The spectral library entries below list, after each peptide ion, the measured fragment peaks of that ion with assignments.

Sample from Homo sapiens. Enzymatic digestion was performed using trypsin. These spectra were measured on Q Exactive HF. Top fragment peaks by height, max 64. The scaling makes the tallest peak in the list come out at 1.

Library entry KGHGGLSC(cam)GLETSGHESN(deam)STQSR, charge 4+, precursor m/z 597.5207
167.092   0.11 int(GH-CO)
171.113   0.18 int(GL)
175.119   0.19 y1
185.093   0.09
195.087   0.21 int(GH)
213.033   0.07
214.081   0.15
218.059   0.11 int(C(cam)G)
243.133   0.11 int(LE)
245.362   0.07
248.069   0.10 int(SC(cam))
262.151   0.12 y2
267.109   0.10 int(HE)
282.121   0.13 int(SGH)
305.174   0.12 b3-H2O
319.174   0.12 b7^2
323.182   0.18 b3
324.129   0.09 int(GHE)
331.141   0.11 int(C(cam)GL)
357.068   0.15
382.191   0.08
385.195   0.09
390.207   0.13 y3
399.188   0.09 b8^2
419.206   0.07
427.699   0.14 b9^2
428.200   0.20
437.220   0.11 b5
470.239   0.13
491.255   0.25 y4
494.197   0.20
512.210   0.33
523.729   0.09 y9^2
550.308   0.37 b6
578.287   0.88 y5
591.323   0.08
595.753   0.15 y11^2
603.304   0.10
613.223   0.10
619.330   0.21 b7-H2O
623.241   0.13
637.337   0.24 b7
641.245   0.15
646.271   0.30 y12^2
692.786   0.11
693.311   0.55 y6
701.794   0.28 y13-H2O^2
710.801   0.28 y13^2
714.269   0.10
767.333   0.11 y14^2
780.346   1.00 y7
795.846   0.23 y15^2
796.861   0.13
797.363   0.21 b8
811.354   0.10
836.377   0.12 b9-H2O
854.393   0.92 b9
891.383   0.12 y8-H2O
909.389   0.79 y8
967.474   0.30 b10
1046.454   0.12 y9
1048.437   0.09
1829.074   0.08
1831.184   0.09
Probability: 0.99

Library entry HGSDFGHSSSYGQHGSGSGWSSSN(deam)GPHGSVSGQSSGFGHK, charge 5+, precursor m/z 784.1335
325.188   0.17
341.194   0.17 y3
348.188   0.86
355.654   0.42
369.652   0.50 b7^2
397.148   0.78 b4
413.168   0.35 b8^2
457.243   0.30
459.224   0.20
477.231   0.83
514.542   0.17 b15^3
545.285   0.27 y5
572.269   0.24
590.316   0.26
601.233   0.52 b6
602.246   0.17
632.315   0.26 y6
663.275   0.22
674.278   0.23 b13^2
677.311   0.81 y14-H2O^2
677.812   0.87 y14-NH3^2
701.321   0.22
719.349   0.49 y7
734.333   0.38
734.837   0.57 y15^2
737.385   0.42
740.321   0.20
763.359   0.70 y16^2
774.867   0.20
775.360   0.76
777.337   0.20
780.533   0.21 p-H2O^5
780.737   0.31 p-NH3^5
780.936   0.44 p-NH3^5 13C
781.139   0.39 p-NH3^5 13C2
781.338   0.17 p-NH3^5 13C3
798.319   0.19
820.878   0.17 y17^2
830.361   0.26
864.382   0.17 y18^2
866.432   0.29
881.387   0.18
904.433   0.23 y9
907.904   0.25 y19^2
915.874   0.23
951.416   0.31 y20^2
977.428   0.17
978.419   0.25
991.453   0.44 y10
992.471   0.24
995.476   0.29
1060.471   0.16 y33^3
1072.983   0.16 y22^2
1090.513   0.34 y11
1110.491   0.46
1145.512   0.18
1177.563   0.16 y12
1217.034   0.16 y26^2
1219.559   0.26
1220.577   0.23
1225.522   1.00
1234.573   0.38 y13
1235.595   0.25
1353.617   0.39 y14-H2O
Probability: 0.98